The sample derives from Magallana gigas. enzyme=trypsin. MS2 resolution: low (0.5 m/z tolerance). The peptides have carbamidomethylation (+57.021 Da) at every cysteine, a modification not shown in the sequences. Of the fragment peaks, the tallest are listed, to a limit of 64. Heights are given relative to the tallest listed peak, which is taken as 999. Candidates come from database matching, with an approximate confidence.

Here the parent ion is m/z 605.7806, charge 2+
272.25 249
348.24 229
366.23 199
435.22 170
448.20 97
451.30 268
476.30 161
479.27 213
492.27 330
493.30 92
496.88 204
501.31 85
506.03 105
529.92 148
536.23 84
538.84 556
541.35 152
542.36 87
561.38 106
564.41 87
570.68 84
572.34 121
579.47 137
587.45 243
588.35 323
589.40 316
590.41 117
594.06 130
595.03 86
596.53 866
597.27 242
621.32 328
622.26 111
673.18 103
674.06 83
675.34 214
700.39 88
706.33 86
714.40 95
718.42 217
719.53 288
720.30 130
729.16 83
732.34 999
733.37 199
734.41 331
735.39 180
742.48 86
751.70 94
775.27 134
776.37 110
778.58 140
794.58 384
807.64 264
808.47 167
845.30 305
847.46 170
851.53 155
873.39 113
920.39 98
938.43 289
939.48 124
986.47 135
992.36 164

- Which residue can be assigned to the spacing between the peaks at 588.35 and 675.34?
  The residue matching the gap of 86.99 is serine (S), residue mass 87.03.

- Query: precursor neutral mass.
  Using (m/z − 1.00728) × 2, the mass is 1209.547 Da.

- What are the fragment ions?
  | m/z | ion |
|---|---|
| 501.31 | y(3) +YYR |
| 588.35 | y(4) +S |
| 675.34 | y(5) +S |
| 732.34 | y(6) +G |
| 845.30 | y(7) +I |
| 496.88 | y(8) 2+ +F |
| 366.23 | b(3) +MSF |
| 479.27 | b(4) +I |
| 536.23 | b(5) +G |
| 873.39 | b(8) +SSY |
| 348.24 | b(3)-H2O |
| 451.30 | a(4) |
| 596.53 | parent-H2O 2+ |
| 733.37 | y(6) isotope |

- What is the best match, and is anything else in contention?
  1. MSFIGSSYYR	almost certain

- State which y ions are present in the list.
  y3, y4, y5, y6, y7 and y8.

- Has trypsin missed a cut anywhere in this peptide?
  No site was missed.

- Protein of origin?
  Ras-related protein Rab-12 (CGI_10027206, K1QYQ0), residues 90 to 99; number of other genes with the same peptide: 1.

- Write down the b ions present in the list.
  b3, b4, b5 and b8.